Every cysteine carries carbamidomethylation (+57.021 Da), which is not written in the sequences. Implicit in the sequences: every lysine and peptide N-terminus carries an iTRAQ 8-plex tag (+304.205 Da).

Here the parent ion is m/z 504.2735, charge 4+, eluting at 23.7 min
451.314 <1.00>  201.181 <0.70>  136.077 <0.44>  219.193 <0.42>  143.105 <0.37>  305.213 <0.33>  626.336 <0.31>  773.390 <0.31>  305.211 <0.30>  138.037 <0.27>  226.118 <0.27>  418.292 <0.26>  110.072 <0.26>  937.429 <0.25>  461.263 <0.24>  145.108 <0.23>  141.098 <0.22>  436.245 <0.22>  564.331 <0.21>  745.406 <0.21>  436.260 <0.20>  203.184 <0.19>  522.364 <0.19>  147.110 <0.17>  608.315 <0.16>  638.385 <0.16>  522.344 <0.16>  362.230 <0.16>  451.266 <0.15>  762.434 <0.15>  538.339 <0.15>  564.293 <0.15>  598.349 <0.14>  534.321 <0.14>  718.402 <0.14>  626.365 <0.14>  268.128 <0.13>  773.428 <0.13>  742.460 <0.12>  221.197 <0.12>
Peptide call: SSFFVPSTDGYAK
Match confidence: 90%
Other possibilities: none
Modifications: only the fixed ones
Precursor error: -1.0 ppm
Cleavages seen: 4 of 12
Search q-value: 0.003
Explained peaks:
451.314 <1.00> [y1]  201.181 <0.70> [?]  136.077 <0.44> [imm. Y]  219.193 <0.42> [?]  143.105 <0.37> [?]  305.213 <0.33> [whole tag]  626.336 <0.31> [b3]  773.390 <0.31> [?]  305.211 <0.30> [?]  138.037 <0.27> [?]  226.118 <0.27> [?]  418.292 <0.26> [?]  110.072 <0.26> [?]  937.429 <0.25> [?]  461.263 <0.24> [b2-H2O]  145.108 <0.23> [?]  141.098 <0.22> [?]  436.245 <0.22> [?]  564.331 <0.21> [?]  745.406 <0.21> [?]  436.260 <0.20> [?]  203.184 <0.19> [?]  522.364 <0.19> [y2]  147.110 <0.17> [?]  608.315 <0.16> [?]  638.385 <0.16> [?]  522.344 <0.16> [?]  362.230 <0.16> [?]  451.266 <0.15> [?]  762.434 <0.15> [?]  538.339 <0.15> [?]  564.293 <0.15> [?]  598.349 <0.14> [a3]  534.321 <0.14> [?]  718.402 <0.14> [?]  626.365 <0.14> [?]  268.128 <0.13> [?]  773.428 <0.13> [b4]  742.460 <0.12> [?]  221.197 <0.12> [?]

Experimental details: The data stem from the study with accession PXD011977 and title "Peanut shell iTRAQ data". Sample: Arachis hypogaea. Recorded for this sample: run type: fraction series; material: shell; extract: high-pH reversed-phase peptide fraction; itraq channels: mixed treatment conditions. For digestion, trypsin was used. Instrument for these spectra: TripleTOF 5600.